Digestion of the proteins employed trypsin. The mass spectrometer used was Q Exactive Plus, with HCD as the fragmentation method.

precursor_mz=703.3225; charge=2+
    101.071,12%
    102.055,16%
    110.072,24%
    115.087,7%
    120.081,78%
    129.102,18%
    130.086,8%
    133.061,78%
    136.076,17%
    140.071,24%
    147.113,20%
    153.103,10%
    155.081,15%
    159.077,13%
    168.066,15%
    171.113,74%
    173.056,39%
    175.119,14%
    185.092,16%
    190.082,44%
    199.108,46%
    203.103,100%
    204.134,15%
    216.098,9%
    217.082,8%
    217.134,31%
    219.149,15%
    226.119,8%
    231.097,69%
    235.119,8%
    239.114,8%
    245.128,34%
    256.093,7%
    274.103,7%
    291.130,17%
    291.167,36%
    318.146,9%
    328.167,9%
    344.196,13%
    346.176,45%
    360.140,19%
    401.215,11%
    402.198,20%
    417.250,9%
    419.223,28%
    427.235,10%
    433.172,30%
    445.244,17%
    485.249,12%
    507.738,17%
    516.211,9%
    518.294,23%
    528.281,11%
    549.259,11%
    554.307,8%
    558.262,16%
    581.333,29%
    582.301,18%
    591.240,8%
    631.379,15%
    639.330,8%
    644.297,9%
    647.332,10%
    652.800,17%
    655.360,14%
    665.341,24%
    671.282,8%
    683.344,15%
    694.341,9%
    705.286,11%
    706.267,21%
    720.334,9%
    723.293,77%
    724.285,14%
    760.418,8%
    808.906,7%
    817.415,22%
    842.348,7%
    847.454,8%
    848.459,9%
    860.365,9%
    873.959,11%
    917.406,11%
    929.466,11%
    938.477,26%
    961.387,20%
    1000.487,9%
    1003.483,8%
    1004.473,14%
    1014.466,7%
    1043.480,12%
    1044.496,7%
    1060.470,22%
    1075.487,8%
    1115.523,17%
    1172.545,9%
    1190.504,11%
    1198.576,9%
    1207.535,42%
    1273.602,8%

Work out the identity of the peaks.
ion	m/z
y1	133.061
y2	190.082
y3	291.130
y7	723.293
y10	1060.470
y11	1207.535
y12 2+	652.800
b2	199.108
b3	346.176
b4	445.244
b6	683.344
b9	1000.487
b10	1115.523
b10 2+	558.262
y2-NH3	173.056
y3-NH3	274.103
y7-H2O	705.286
y7-NH3	706.267
y8-H2O	842.348
y11-NH3	1190.504
b3-H2O	328.167
b4-H2O	427.235
b5-H2O	528.281
b6-H2O	665.341
b10-H2O 2+	549.259
a2	171.113
a4	417.250
a6	655.360
internal PG	155.081
internal TG	159.077
internal DT	217.082
internal PF-CO	217.134
internal HP	235.119
internal TH	239.114
internal PF	245.128
internal PGY	318.146
internal PFV	344.196
internal PGYD	433.172
internal FVTH	485.249
internal PFVTH	582.301
internal PGYDTG	591.240
immonium H	110.072
immonium F	120.081
immonium Y	136.076

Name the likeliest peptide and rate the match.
{"TPFVTHPGYDTGN": "99%"}

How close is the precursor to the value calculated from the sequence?
The computed m/z is 703.3228; the error is therefore -0.4 ppm.

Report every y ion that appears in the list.
y1, y2, y3, y7, y10, y11 and y12.

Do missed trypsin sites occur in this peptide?
No site was missed.